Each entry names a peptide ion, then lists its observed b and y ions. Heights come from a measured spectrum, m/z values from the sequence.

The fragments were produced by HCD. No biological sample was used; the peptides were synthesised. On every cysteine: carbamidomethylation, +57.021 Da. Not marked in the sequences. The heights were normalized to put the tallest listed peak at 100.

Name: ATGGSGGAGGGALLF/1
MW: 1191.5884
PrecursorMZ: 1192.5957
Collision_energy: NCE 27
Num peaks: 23
279.170 3 y2
287.135 2 b4
374.167 3 b5
392.254 3 y3
431.188 2 b6
488.210 10 b7
520.313 1 y5
559.247 20 b8
577.334 2 y6
616.269 15 b9
634.356 19 y7
673.290 15 b10
705.393 9 y8
730.311 27 b11
762.414 8 y9
801.349 76 b12
819.436 12 y10
906.468 4 y11
914.433 100 b13
963.489 6 y12
1020.511 17 y13
1027.517 62 b14
1121.559 2 y14

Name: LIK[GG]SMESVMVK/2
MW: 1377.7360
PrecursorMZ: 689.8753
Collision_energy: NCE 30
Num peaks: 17
147.113 28 y1
227.175 18 b2
246.181 17 y2
377.222 16 y3
469.313 28 b3
476.290 5 y4
556.345 3 b4
563.322 10 y5
576.791 93 y9^2
633.333 40 y10^2
692.365 11 y6
816.428 5 b6
823.405 25 y7
910.437 100 y8
1002.529 5 b8
1133.569 7 b9
1152.575 68 y9

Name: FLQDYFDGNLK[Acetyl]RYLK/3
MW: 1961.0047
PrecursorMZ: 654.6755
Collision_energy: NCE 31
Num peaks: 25
147.113 28 y1
260.197 13 y2
261.160 48 b2
389.218 8 b3
423.260 10 y3
431.779 2 y6^2
488.801 4 y7^2
504.245 5 b4
517.311 70 y8^2
574.825 48 y9^2
579.361 17 y4
648.359 59 y10^2
729.891 69 y11^2
749.467 18 y5
770.383 2 b12^2
787.404 91 y12^2
851.433 100 y13^2
862.551 11 y6
907.975 20 y14^2
976.594 6 y7
1033.615 38 y8
1148.642 31 y9
1295.711 15 y10
1458.774 3 y11
1573.801 4 y12

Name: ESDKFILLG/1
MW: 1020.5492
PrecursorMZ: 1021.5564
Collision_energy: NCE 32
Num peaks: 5
460.204 43 b4
607.272 100 b5
720.356 98 b6
833.440 66 b7
946.524 25 b8

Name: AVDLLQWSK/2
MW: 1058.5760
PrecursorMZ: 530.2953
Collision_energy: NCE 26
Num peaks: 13
147.113 2 y1
171.113 27 b2
234.145 4 y2
286.140 22 b3
399.224 6 b4
420.224 11 y3
494.777 2 y8^2
512.308 2 b5
548.283 15 y4
661.367 27 y5
774.451 16 y6
889.478 100 y7
988.546 2 y8

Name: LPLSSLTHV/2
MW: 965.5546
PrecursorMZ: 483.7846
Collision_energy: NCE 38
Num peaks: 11
118.086 4 y1
211.144 49 b2
255.145 100 y2
324.228 2 b3
356.193 40 y3
427.243 9 y8^2
469.277 8 y4
556.309 13 y5
643.341 65 y6
756.425 41 y7
853.478 9 y8

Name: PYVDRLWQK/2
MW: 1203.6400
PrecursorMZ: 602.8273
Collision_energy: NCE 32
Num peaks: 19
147.113 35 y1
261.123 61 b2
275.171 16 y2
360.192 7 b3
461.251 11 y3
465.745 9 b7^2
472.769 5 y7^2
475.219 11 b4
529.775 21 b8^2
554.301 25 y8^2
574.335 5 y4
631.320 19 b5
730.436 21 y5
744.404 21 b6
845.463 32 y6
930.483 46 b7
944.531 100 y7
1058.542 37 b8
1107.595 65 y8

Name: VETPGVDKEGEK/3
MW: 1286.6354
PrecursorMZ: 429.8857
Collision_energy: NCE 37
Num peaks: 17
147.113 31 y1
229.118 48 b2
276.155 4 y2
330.166 3 b3
333.177 31 y3
353.174 2 y6^2
402.709 3 y7^2
431.219 17 y8^2
462.219 33 y4
479.746 100 y9^2
484.240 2 b5
530.269 8 y10^2
590.314 37 y5
705.341 42 y6
804.410 18 y7
861.431 75 y8
958.484 22 y9

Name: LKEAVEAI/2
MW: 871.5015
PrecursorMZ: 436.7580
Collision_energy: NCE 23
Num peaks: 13
132.102 78 y1
203.139 54 y2
242.186 10 b2
332.182 10 y3
335.692 8 b6^2
371.211 16 b7^2
431.250 4 y4
442.266 9 b4
541.334 24 b5
631.330 3 y6
670.377 51 b6
741.414 100 b7
759.425 11 y7

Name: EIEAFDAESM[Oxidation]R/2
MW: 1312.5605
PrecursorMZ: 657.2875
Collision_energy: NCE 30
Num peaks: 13
175.119 6 y1
243.134 38 b2
322.154 4 y2
372.177 25 b3
409.186 28 y3
436.184 7 y7^2
443.214 11 b4
538.229 27 y4
609.266 57 y5
724.293 100 y6
871.361 87 y7
942.399 62 y8
1071.441 66 y9